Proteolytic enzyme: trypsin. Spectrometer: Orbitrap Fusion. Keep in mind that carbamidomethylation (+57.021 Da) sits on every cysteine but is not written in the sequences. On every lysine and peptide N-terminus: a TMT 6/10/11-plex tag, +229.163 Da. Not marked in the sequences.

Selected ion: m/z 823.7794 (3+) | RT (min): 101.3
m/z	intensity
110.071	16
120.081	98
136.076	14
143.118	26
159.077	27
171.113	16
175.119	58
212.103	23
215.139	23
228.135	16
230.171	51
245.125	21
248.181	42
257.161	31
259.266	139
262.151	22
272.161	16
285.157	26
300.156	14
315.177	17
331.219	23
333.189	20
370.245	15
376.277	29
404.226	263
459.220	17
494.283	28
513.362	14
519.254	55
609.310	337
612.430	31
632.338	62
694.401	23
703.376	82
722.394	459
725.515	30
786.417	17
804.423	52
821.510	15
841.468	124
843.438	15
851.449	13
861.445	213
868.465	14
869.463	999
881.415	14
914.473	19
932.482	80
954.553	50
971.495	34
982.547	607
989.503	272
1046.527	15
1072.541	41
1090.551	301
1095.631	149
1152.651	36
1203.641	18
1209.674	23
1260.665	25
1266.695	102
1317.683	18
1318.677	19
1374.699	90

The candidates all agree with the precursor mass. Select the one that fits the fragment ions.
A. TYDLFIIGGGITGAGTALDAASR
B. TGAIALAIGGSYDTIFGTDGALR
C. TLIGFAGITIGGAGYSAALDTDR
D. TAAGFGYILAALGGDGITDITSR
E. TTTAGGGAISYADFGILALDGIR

A, which is TYDLFIIGGGITGAGTALDAASR.

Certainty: confident
Fragment matches: immonium F (120.081) | immonium Y (136.076) | internal IG-CO (143.118) | internal TG (159.077) | internal IG (171.113) | y1+ (175.119) | internal IT (215.139) | internal IGG (228.135) | intact tag (230.171) | y2-NH3+ (245.125) | y2+ (262.151) | internal GIT (272.161) | internal IGGG (285.157) | internal ALD (300.156) | y3-H2O+ (315.177) | b1+ (331.219) | y3+ (333.189) | y4+ (404.226) | b2+ (494.283) | y5+ (519.254) | b3+ (609.310) | y6+ (632.338) | a4+ (694.401) | y7+ (703.376) | b4+ (722.394) | y8-H2O+ (786.417) | y8+ (804.423) | a5+ (841.468) | y9-H2O+ (843.438) | b5-H2O+ (851.449) | y9+ (861.445) | b5+ (869.463) | y10-H2O+ (914.473) | y10+ (932.482) | a6+ (954.553) | y11-H2O+ (971.495) | b6+ (982.547) | y11+ (989.503) | y12-H2O+ (1072.541) | y12+ (1090.551) | b7+ (1095.631) | b8+ (1152.651) | y13+ (1203.641) | b9+ (1209.674) | y14+ (1260.665) | b10+ (1266.695) | y15+ (1317.683) | y15+ 13C (1318.677) | y16+ (1374.699)